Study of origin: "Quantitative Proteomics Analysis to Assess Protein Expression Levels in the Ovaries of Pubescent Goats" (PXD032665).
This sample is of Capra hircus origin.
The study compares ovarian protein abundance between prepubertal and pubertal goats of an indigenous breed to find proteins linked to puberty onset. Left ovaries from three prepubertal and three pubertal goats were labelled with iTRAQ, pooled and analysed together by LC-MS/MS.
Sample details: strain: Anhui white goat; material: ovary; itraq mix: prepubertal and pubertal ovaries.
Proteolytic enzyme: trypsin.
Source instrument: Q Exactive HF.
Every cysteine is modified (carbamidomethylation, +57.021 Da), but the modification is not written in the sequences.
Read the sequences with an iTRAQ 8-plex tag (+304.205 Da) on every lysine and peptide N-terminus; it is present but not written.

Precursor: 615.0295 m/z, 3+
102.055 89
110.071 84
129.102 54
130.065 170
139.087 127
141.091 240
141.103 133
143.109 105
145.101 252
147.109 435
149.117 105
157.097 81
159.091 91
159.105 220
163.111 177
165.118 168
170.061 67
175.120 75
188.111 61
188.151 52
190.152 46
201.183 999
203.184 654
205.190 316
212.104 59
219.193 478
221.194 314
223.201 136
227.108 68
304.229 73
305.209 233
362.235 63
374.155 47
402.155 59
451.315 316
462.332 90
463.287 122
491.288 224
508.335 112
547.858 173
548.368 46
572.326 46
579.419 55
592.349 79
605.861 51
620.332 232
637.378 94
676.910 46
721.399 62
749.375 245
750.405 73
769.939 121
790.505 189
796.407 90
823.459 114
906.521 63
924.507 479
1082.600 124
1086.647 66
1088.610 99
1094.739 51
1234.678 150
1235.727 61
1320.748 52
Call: WEEPNKK (85%)
Chemical formula: C63[13C]21H135N20[15N]3O22
Calculated monoisotopic mass: 1842.0768 Da
Share of listed intensity explained: 16%
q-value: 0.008
Annotated peaks:
mz,ion
451.315,y1 +K
547.858,y4++ +PNK
491.288,b1 +W
620.332,b2 +E
749.375,b3 +E
102.055,immonium E
159.091,immonium W
305.209,whole tag